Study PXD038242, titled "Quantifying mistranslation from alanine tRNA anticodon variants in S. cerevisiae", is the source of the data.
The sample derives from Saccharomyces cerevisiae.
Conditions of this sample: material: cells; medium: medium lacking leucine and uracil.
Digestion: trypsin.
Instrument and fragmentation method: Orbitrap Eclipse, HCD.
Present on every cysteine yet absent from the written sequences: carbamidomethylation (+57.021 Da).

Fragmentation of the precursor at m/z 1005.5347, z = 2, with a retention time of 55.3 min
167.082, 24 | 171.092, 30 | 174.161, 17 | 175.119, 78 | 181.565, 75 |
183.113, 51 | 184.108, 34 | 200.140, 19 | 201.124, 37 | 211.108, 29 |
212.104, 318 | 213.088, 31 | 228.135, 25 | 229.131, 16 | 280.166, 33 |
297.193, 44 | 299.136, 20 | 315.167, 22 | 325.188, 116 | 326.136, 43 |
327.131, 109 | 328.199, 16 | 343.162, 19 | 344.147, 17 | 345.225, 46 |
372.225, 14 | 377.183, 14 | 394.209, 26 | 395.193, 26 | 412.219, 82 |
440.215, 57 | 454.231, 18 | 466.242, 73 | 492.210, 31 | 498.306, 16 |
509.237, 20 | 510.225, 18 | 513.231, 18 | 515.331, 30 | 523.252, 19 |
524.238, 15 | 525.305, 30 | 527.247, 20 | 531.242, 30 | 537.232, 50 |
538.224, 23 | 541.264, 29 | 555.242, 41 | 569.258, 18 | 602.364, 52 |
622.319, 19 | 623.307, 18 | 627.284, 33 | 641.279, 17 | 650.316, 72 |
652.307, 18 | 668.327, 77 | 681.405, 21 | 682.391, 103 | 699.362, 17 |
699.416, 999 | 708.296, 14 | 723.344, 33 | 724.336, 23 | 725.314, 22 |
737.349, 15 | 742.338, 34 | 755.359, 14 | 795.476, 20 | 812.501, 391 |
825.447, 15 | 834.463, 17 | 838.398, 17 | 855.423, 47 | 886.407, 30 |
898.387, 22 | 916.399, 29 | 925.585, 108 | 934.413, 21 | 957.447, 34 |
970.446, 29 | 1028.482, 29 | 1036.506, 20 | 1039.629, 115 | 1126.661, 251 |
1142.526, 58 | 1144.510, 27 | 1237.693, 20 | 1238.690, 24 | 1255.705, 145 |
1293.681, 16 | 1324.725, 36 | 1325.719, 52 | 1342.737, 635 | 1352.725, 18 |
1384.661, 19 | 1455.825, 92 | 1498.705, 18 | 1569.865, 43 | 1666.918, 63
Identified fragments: y1 +R 175.119 | y2 +K(+42.01) 345.225 | y3 +K(+42.01) 515.331 | y4 +S 602.364 | y5 +P 699.416 | y6 +L 812.501 | y7 +I 925.585 | y8 +N 1039.629 | y9 +S 1126.661 | y10 +E 1255.705 | y11 +S 1342.737 | y12 +I 1455.825 | y13 +N 1569.865 | y14 +P 1666.918 | b3 +EVD 344.147 | b5 +PN 555.242 | b6 +I 668.327 | b7 +S 755.359 | y2-NH3 328.199 | y3-NH3 498.306 | y5-H2O 681.405 | y5-NH3 682.391 | y6-NH3 795.476 | y10-H2O 1237.693 | y11-H2O 1324.725 | y11-NH3 1325.719 | y14-NH3(2+) 825.447 | b2-H2O 211.108 | b3-H2O 326.136 | b5-H2O 537.232 | b6-H2O 650.316 | b7-H2O 737.349 | a2 201.124 | a5 527.247 | internal PN-CO 184.108 | internal NI-CO 200.140 | internal PN 212.104 | internal DP 213.088 | internal NI 228.135 | internal NIS 315.167 | internal PNI 325.188 | internal DPN 327.131 | internal PNIS 412.219 | internal DPNI 440.215 | internal PSK(+42.01)K(+42.01) 525.305 | internal PNISE 541.264 | y10-H2O+i 1238.690
Candidates:
1) EVDPNISESNILPSK(+42.01)K(+42.01)R: probable
PTMs: acetylation on K15 and acetylation on K16
Calculated monoisotopic mass: 2009.0429 Da
Precursor mass error: +5.9 ppm
Intensity explained: 77%
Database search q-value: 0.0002
Neutral mass: 2009.055 Da
Order not fixed by the main ion series: E1-D3